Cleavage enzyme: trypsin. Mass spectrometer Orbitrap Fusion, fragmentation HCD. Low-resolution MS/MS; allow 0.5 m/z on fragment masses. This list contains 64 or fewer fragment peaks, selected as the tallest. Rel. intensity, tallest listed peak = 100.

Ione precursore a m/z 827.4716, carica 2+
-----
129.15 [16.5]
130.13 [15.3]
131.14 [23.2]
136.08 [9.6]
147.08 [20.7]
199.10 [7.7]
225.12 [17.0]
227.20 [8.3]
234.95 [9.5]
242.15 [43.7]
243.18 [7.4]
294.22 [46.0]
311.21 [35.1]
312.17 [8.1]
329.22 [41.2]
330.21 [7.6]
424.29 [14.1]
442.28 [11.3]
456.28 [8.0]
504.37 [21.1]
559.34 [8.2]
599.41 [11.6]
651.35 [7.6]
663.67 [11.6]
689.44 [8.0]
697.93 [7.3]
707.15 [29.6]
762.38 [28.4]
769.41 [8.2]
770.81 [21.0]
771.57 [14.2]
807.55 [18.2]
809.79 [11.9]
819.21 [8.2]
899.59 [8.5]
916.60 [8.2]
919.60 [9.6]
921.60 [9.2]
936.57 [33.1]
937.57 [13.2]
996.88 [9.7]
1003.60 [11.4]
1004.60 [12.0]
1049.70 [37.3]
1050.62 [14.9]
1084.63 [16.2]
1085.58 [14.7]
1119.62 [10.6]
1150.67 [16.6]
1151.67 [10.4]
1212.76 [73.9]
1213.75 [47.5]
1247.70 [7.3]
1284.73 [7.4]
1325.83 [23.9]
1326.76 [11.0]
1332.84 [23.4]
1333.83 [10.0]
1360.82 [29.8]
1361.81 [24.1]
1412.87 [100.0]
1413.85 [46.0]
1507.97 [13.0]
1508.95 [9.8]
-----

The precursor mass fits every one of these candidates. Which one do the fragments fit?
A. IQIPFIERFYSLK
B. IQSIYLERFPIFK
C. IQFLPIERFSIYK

IQSIYLERFPIFK, candidate B. The b and y ion matches total 8 for A, 21 for B and 7 for C.

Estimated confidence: 99%
Labelled peaks: 147.08 = y1, 294.22 = y2, 504.37 = y4, 651.35 = y5, 807.55 = y6, 936.57 = y7, 1049.70 = y8, 1212.76 = y9, 1325.83 = y10, 663.67 = y10^2, 1412.87 = y11, 707.15 = y11^2, 242.15 = b2, 329.22 = b3, 442.28 = b4, 1003.60 = b8, 1150.67 = b9, 1247.70 = b10, 1360.82 = b11, 1507.97 = b12, 129.15 = y1-18, 919.60 = y7-17, 697.93 = y11-18^2, 225.12 = b2-17, 311.21 = b3-18, 424.29 = b4-18, 1332.84 = a11, 136.08 = immonium Y, 937.57 = y7 iso1, 1050.62 = y8 iso1, 1151.67 = b9 iso1, 1213.75 = y9 iso1, 1326.76 = y10 iso1, 1361.81 = b11 iso1, 1413.85 = y11 iso1, 1508.95 = b12 iso1